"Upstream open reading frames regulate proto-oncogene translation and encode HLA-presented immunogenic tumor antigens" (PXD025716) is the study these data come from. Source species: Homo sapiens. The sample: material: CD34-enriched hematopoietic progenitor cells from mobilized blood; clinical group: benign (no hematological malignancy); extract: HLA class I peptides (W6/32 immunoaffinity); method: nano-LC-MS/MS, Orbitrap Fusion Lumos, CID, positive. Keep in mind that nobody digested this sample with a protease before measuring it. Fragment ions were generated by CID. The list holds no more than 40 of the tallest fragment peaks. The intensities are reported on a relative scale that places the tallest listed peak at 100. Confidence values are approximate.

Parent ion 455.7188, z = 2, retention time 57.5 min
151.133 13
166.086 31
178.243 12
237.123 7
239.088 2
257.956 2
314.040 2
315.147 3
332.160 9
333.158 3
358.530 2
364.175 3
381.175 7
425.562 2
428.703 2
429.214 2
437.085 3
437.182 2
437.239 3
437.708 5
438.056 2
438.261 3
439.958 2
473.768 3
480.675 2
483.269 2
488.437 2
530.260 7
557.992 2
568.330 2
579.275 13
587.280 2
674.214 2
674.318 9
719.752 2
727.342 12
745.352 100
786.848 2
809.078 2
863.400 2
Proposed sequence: SPFPTGSAF [99%]
Chemical formula: C43H59N9O13
Calculated monoisotopic mass: 909.4232 Da
Explained intensity: 69%
Bond coverage: 6 of 8
Source protein: Integrin alpha-IIb (ITGA2B, P08514)
Taxon: Homo sapiens
Order not fixed by the main ion series: S1-F3
Fragment matches: 166.086 is y(1), 237.123 is y(2), 332.160 is b(3), 381.175 is y(4), 429.214 is b(4), 530.260 is b(5), 579.275 is y(6), 587.280 is b(6), 674.318 is b(7), 727.342 is b(8)-18, 745.352 is b(8)